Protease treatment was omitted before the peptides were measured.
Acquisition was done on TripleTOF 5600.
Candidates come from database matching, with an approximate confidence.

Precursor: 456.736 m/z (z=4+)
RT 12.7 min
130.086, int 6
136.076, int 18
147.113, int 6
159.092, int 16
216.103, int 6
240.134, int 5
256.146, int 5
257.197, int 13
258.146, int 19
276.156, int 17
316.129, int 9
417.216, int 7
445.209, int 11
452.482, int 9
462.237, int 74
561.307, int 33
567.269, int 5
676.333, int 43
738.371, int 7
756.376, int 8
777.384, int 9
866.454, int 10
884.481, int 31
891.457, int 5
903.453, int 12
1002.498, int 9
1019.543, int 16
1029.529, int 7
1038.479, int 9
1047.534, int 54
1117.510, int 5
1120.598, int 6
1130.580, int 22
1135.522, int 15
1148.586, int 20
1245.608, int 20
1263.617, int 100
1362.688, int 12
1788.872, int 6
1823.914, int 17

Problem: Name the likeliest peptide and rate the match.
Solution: KPWGRTASYTDVWEK - 0.99

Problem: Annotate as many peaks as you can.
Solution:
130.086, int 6 [y1-NH3]
136.076, int 18 [Imm-Y]
147.113, int 6 [y1]
159.092, int 16 [Imm-W]
216.103, int 6 [none]
240.134, int 5 [none]
256.146, int 5 [none]
257.197, int 13 [none]
258.146, int 19 [y2-H2O]
276.156, int 17 [y2]
316.129, int 9 [internal WE]
417.216, int 7 [none]
445.209, int 11 [y3-NH3]
452.482, int 9 [precursor-NH3^4+]
462.237, int 74 [y3]
561.307, int 33 [y4]
567.269, int 5 [none]
676.333, int 43 [y5]
738.371, int 7 [none]
756.376, int 8 [none]
777.384, int 9 [y6]
866.454, int 10 [b8-H2O]
884.481, int 31 [b8]
891.457, int 5 [none]
903.453, int 12 [none]
1002.498, int 9 [none]
1019.543, int 16 [a9]
1029.529, int 7 [b9-H2O]
1038.479, int 9 [none]
1047.534, int 54 [b9]
1117.510, int 5 [none]
1120.598, int 6 [a10]
1130.580, int 22 [b10-H2O]
1135.522, int 15 [none]
1148.586, int 20 [b10]
1245.608, int 20 [b11-H2O]
1263.617, int 100 [b11]
1362.688, int 12 [b12]
1788.872, int 6 [none]
1823.914, int 17 [precursor]

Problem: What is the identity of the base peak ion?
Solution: m/z 1263.617 = b11; the first 11 residues (KPWGRTASYTD), charge 1+.

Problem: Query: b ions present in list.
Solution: b8, b9, b10, b11 and b12.